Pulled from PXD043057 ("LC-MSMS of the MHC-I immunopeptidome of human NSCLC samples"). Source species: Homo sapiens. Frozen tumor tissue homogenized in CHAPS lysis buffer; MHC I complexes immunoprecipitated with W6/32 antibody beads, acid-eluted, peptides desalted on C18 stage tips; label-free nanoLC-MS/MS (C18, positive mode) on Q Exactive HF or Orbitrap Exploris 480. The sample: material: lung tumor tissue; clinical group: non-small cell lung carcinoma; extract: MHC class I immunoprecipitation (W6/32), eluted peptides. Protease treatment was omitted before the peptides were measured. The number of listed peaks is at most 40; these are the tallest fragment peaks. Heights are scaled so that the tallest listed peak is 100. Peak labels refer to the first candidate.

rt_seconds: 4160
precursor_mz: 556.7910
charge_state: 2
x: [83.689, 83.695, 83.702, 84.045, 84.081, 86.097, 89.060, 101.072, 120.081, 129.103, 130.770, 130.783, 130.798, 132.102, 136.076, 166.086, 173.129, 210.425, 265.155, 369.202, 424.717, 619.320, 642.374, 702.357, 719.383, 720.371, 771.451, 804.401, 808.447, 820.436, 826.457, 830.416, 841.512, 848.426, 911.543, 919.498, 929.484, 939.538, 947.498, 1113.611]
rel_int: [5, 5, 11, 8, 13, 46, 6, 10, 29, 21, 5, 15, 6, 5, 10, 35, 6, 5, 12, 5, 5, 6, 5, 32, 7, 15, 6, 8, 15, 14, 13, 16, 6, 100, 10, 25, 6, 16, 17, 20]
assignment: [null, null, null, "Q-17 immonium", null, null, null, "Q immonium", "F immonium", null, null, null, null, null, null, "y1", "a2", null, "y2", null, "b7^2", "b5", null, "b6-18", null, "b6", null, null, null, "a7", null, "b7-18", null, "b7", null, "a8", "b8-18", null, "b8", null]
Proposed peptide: TVRDFTQVF
P(correct): 0.99
Chemical formula: C51H77N13O15
Precursor error: +1.1 ppm
Explained intensity: 56%
Bond coverage: 4 of 8
Protein: Pre-mRNA-splicing factor SYF1 (XAB2, Q9HCS7)
Position in protein: 288-296
Taxon: Homo sapiens
Residues the ladder does not order: T1-F5